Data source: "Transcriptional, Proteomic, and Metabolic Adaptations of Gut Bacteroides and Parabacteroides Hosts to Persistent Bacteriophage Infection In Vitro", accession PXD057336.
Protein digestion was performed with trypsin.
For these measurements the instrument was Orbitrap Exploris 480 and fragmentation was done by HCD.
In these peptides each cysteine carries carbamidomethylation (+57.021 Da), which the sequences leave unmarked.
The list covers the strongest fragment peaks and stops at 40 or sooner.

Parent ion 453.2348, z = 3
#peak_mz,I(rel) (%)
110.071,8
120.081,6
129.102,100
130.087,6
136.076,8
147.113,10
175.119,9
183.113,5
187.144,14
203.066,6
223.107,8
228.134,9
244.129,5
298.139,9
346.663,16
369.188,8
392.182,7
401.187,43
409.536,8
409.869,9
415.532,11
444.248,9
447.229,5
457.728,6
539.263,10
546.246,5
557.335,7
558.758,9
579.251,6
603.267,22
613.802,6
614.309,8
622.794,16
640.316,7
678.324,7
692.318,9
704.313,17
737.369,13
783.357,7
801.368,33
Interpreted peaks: 175.119 y1; 546.246 y4; 603.267 y5; 704.313 y6; 801.368 y7; 401.187 y7 2+; 457.728 y8 2+; 558.758 y10 2+; 444.248 b4; 557.335 b5; 640.316 y6-CH4SO; 737.369 y7-CH4SO; 783.357 y7-H2O; 369.188 y7-CH4SO 2+; 392.182 y7-H2O 2+; 613.802 y11-H2O 2+; 447.229 prec-H2O 3+; 203.066 DS internal; 244.129 KD internal; 110.071 Imm-H; 614.309 y11-H2O 2+ isotope
First choice: IKDSLPTGSM[+15.9949]HR
Probability correct: 98%
Modifications: oxidation on M10
Formula: C56H96N18O19S
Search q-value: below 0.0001
Order taken from the database: I1-K2, D3-S4, S9-H11